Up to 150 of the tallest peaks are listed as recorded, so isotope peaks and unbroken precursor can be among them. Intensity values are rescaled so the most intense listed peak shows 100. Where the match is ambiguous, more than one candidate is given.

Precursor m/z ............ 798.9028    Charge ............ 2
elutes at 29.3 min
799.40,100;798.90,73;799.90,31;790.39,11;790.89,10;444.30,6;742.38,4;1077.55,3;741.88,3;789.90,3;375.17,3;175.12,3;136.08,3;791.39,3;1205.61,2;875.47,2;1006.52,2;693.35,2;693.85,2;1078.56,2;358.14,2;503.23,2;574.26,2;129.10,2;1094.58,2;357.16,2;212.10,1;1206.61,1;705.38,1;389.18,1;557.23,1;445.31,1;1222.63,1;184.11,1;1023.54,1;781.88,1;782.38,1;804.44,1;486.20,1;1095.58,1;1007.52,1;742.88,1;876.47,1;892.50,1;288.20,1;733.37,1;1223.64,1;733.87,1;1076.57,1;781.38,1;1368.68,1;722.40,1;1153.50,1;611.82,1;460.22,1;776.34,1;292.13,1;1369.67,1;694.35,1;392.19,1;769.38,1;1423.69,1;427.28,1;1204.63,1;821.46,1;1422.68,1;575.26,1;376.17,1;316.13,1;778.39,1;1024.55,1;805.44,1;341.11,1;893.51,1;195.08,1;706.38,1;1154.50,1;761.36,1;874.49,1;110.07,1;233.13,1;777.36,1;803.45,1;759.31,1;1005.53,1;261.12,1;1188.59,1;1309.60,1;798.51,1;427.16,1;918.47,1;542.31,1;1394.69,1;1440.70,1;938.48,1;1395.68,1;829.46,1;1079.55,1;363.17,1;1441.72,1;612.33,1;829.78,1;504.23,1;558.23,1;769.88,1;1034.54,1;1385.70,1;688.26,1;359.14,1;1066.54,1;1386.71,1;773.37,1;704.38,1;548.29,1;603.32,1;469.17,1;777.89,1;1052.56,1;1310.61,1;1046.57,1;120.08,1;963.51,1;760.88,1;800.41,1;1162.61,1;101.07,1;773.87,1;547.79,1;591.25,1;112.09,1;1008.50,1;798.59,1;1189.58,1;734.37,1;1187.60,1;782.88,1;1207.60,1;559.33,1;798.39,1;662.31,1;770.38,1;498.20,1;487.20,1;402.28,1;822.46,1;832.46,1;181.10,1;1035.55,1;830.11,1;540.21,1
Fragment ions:
- 175.12: y1+
- 288.20: y2+
- 444.30: y3+
- 559.33: y4+
- 722.40: y5+
- 821.46: y6+
- 892.50: y7+
- 1023.54: y8+
- 1094.58: y9+
- 547.79: y9++
- 1222.63: y10+
- 611.82: y10++
- 1385.70: y11+
- 693.35: y11++
- 741.88: y12++
- 212.10: b2+
- 375.17: b3+
- 503.23: b4+
- 574.26: b5+
- 776.34: b7+
- 1153.50: b10+
- 1309.60: b11+
- 1422.68: b12+
- 427.28: y3-NH3+
- 542.31: y4-NH3+
- 704.38: y5-H2O+
- 803.45: y6-H2O+
- 804.44: y6-NH3+
- 874.49: y7-H2O+
- 875.47: y7-NH3+
- 1005.53: y8-H2O+
- 1006.52: y8-NH3+
- 1076.57: y9-H2O+
- 1077.55: y9-NH3+
- 1204.63: y10-H2O+
- 1205.61: y10-NH3+
- 1368.68: y11-NH3+
- 733.37: y12-NH3++
- 195.08: b2-NH3+
- 357.16: b3-H2O+
- 358.14: b3-NH3+
- 486.20: b4-NH3+
- 557.23: b5-NH3+
- 759.31: b7-NH3+
- 184.11: a2+
- 1394.69: a12+
- 789.90: precursor-H2O++
- 790.39: precursor-NH3++
- 798.90: precursor++
- 233.13: internal-PY-CO
- 261.12: internal-PY
- 292.13: internal-YQ
- 363.17: internal-YQA
- 389.18: internal-PYQ
- 460.22: internal-PYQA
- 101.07: immonium Q
- 112.09: immonium R-NH3
- 136.08: immonium Y
- 359.14: b3-NH3+ isotope
- 376.17: b3+ isotope
- 445.31: y3+ isotope
- 487.20: b4-NH3+ isotope
- 504.23: b4+ isotope
- 548.29: y9++ isotope
- 558.23: b5-NH3+ isotope
- 575.26: b5+ isotope
- 612.33: y10++ isotope
- 693.85: y11++ isotope
- 694.35: y11++ 2nd isotope
- 733.87: y12-NH3++ isotope
- 734.37: y12-NH3++ 2nd isotope
- 742.38: y12++ isotope
- 742.88: y12++ 2nd isotope
- 790.89: precursor-NH3++ isotope
- 791.39: precursor-NH3++ 2nd isotope
- 799.40: precursor++ isotope
- 799.90: precursor++ 2nd isotope
- 800.41: precursor++ 3rd isotope
- 805.44: y6-NH3+ isotope
- 822.46: y6+ isotope
- 876.47: y7-NH3+ isotope
- 893.51: y7+ isotope
- 1007.52: y8-NH3+ isotope
- 1024.55: y8+ isotope
- 1078.56: y9-NH3+ isotope
- 1079.55: y9-NH3+ 2nd isotope
- 1095.58: y9+ isotope
- 1154.50: b10+ isotope
- 1206.61: y10-NH3+ isotope
- 1223.64: y10+ isotope
- 1310.61: b11+ isotope
- 1386.71: y11+ isotope
- 1423.69: b12+ isotope
First choice: NPYQAMAVYDRLR [firm, 99%]
Modifications: none | Intensity explained: 92% | Bonds covered: 12 of 12 | Organism: Akkermansia muciniphila | Measured neutral mass: 1595.791 Da | Order not fixed by the main ion series: none

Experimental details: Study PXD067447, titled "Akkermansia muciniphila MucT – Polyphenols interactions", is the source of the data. Taxon: Akkermansia muciniphila ATCC BAA-835. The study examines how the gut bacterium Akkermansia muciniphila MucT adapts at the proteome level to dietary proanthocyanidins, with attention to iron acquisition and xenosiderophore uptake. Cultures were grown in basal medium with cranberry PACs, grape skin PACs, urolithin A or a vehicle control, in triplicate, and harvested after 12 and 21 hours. The sample: strain: MucT (ATCC BAA-835); material: cells; medium: basal medium; treatment: vehicle control; time: 21 h. The proteins underwent trypsin digestion. Mass spectrometer: Orbitrap Exploris 480. Fragmentation method: HCD.